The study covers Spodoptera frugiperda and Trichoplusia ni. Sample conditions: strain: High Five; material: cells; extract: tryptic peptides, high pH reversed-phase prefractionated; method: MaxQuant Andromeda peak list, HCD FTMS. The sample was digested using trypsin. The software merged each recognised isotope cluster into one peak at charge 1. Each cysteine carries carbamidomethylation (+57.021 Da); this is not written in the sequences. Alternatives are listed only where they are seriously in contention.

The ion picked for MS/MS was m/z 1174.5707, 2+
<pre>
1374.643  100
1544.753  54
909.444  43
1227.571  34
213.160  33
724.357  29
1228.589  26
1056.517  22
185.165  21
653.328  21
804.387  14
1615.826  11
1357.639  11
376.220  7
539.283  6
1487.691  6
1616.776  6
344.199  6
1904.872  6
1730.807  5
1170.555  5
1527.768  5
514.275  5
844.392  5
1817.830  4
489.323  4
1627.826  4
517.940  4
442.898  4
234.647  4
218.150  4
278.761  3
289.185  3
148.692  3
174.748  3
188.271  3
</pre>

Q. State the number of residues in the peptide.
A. Number of residues: 23.

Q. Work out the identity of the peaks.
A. 185.17 (a2) | 213.16 (b2) | 218.15 (y2) | 289.19 (y3) | 344.20 (b3) | 376.22 (y4) | 514.28 (b5-H2O) | 539.28 (y5) | 653.33 (y6) | 724.36 (y7) | 804.39 (b8) | 844.39 (b9-NH3) | 909.44 (y9) | 1056.52 (y10) | 1170.56 (y11) | 1227.57 (y12) | 1374.64 (y13) | 1544.75 (y15)

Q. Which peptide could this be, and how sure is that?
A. VIMTSSNAGIFGNFGQANYSAAK
Chance of being right: 0.99
Close rivals: none found

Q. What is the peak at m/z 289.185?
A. m/z 289.185: y3, the last 3 residues (AAK), charge 1+.